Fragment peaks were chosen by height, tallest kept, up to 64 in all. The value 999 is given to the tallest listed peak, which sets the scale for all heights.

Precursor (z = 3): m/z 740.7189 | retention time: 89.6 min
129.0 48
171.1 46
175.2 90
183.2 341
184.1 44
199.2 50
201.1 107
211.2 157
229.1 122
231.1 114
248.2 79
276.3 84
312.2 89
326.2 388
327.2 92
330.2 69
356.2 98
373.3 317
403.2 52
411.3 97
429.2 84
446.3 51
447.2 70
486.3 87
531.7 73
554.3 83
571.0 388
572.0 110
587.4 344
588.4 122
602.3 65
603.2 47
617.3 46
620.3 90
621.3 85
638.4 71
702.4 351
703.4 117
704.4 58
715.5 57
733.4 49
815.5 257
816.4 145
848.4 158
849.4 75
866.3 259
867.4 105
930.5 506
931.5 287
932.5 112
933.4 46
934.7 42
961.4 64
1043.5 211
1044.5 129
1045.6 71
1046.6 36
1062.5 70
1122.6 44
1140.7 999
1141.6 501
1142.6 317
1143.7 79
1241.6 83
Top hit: QFSTSSIDLTPLDIDTLPTR 0.99
Elemental formula: C97H158N24O35
Calculated mass: 2219.1321 Da
Matched intensity: 65%
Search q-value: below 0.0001
From protein: Glutamate receptor ionotropic, delta-2 (Grid2, Q61625)
Organism: Mus musculus
Observed mass: 2219.135 Da
Residues whose order the peaks leave open: Q1-S6, I7-D8, P18-T19
Labelled peaks: y1 175.2, y3 373.3, y4 486.3, y5 587.4, y6 702.4, y7 815.5, y8 930.5, y9 1043.5, y10 1140.7, y10++ 571.0, y11 1241.6, b6 638.4, b8 866.3, y3-NH3 356.2, y10-H2O 1122.6, b4-H2O 446.3, b4-NH3 447.2, b6-H2O 620.3, b7-H2O 733.4, b8-H2O 848.4, b9-H2O 961.4, b10-H2O 1062.5, b10-H2O++ 531.7, a2 248.2, y2 or b2 276.3, y5 M+1 588.4, y7 M+1 816.4, b8 M+1 867.4, y8 M+1 931.5, y9 M+1 1044.5, y10 M+1 1141.6

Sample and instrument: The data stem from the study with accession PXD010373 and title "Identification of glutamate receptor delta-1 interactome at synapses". Sampled organism(s): Mus musculus. The sample: strain: Swiss; material: brain synaptic membrane fraction; time: postnatal day 15; extract: immunoprecipitation, on-bead tryptic digest. Digestion: trypsin. Precursors were fragmented using HCD; instrument: Orbitrap Fusion Lumos. Fragments were measured at unit resolution, so match them within 0.5 m/z.